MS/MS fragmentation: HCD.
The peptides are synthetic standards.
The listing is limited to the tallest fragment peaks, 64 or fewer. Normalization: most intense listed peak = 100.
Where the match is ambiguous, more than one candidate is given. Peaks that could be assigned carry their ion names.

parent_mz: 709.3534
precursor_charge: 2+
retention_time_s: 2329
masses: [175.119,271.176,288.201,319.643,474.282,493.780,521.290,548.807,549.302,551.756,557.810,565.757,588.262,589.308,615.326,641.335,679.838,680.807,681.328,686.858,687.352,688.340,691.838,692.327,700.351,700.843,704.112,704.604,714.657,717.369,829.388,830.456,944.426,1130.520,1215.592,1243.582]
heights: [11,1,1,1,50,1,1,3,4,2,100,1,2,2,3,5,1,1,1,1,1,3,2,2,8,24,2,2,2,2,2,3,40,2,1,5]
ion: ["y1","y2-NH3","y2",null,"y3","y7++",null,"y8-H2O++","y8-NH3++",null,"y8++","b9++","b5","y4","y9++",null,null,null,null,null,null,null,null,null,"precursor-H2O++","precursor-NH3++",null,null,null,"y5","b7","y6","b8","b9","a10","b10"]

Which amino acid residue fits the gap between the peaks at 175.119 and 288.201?
For a gap of 113.082, the match is leucine or isoleucine (L/I), with residue mass 113.084.

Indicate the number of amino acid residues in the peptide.
The peptide is 11 residues long.

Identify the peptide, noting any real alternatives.
1) MGDQRLQDWLR	99%

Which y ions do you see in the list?
y1, y2, y3, y4, y5, y6, y7, y8 and y9.

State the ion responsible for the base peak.
That's y8++ at m/z 557.810, in other words the last 8 residues (QRLQDWLR), charge 2+.

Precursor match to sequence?
Error in ppm: -0.7 (calculated m/z 709.3539).